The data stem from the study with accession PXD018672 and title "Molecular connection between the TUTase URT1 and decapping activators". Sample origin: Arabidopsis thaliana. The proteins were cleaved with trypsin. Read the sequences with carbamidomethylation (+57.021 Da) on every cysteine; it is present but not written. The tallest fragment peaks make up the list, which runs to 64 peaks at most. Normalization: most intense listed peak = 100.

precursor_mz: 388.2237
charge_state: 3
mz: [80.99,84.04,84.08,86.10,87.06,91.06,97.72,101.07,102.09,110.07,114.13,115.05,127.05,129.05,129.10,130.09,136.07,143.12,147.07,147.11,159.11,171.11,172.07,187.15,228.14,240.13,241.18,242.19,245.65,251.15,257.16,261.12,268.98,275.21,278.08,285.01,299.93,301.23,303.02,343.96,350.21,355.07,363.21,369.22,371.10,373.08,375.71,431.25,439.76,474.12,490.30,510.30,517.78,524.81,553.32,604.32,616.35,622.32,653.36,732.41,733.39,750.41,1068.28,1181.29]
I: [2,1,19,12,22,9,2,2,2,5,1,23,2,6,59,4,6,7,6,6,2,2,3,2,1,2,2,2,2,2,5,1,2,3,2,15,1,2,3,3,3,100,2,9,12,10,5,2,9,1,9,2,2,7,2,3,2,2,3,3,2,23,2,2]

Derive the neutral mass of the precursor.
A neutral mass of 1161.649 Da follows from (m/z − 1.00728) × 3.

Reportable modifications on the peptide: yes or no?
No.

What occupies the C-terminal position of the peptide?
Lysine, written K.

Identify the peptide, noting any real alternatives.
GGGIKPYSQKK (confidence 0.99)

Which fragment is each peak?
84.04 = immonium Q-NH3, 84.08 = immonium K-NH3, 86.10 = immonium L/I, 87.06 = a2, 101.07 = immonium Q, 115.05 = b2, 129.10 = y1-H2O, 130.09 = y1-NH3, 136.07 = immonium Y, 147.11 = y1, 172.07 = b3, 228.14 = int. GGI, 245.65 = y4++, 275.21 = y2, 350.21 = y9+++, 369.22 = y10+++, 375.71 = y6++, 431.25 = y7-NH3++, 439.76 = y7++, 490.30 = y4, 510.30 = b6, 524.81 = y9++, 553.32 = y10++, 653.36 = y5, 732.41 = y6-H2O, 733.39 = y6-NH3, 750.41 = y6